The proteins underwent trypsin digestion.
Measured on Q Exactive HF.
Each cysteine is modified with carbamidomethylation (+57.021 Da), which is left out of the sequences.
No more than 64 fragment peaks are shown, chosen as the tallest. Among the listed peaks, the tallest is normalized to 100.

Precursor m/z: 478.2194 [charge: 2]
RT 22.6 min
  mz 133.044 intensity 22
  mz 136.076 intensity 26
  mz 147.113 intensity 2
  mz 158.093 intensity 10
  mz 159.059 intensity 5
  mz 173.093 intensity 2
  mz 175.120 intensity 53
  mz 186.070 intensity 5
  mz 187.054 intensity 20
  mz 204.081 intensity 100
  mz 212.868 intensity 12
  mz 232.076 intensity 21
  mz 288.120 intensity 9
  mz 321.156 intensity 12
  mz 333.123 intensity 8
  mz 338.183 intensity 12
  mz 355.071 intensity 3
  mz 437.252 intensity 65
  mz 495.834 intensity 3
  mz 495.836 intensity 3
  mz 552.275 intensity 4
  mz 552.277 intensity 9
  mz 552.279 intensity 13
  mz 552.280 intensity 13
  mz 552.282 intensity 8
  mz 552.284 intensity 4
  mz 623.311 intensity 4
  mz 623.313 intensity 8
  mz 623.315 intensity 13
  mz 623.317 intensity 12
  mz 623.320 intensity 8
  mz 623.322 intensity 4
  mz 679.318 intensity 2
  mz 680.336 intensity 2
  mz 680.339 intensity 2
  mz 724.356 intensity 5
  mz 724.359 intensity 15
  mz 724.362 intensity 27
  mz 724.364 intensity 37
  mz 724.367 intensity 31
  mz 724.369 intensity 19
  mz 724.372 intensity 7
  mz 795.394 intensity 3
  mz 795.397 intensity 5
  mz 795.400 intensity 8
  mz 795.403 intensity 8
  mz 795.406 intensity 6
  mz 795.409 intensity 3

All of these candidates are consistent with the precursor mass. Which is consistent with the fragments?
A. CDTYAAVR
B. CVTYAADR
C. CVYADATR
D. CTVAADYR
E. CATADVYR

(E)

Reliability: near certain, 99%
Peak labels: 133.044 -> a1, 136.076 -> imm Y, 158.093 -> y1-NH3, 173.093 -> internal-AT, 175.120 -> y1, 204.081 -> a2, 232.076 -> b2, 288.120 -> internal-TAD, 321.156 -> y2-NH3, 333.123 -> b3, 338.183 -> y2, 437.252 -> y3, 552.277 -> y4, 623.315 -> y5, 724.362 -> y6, 795.400 -> y7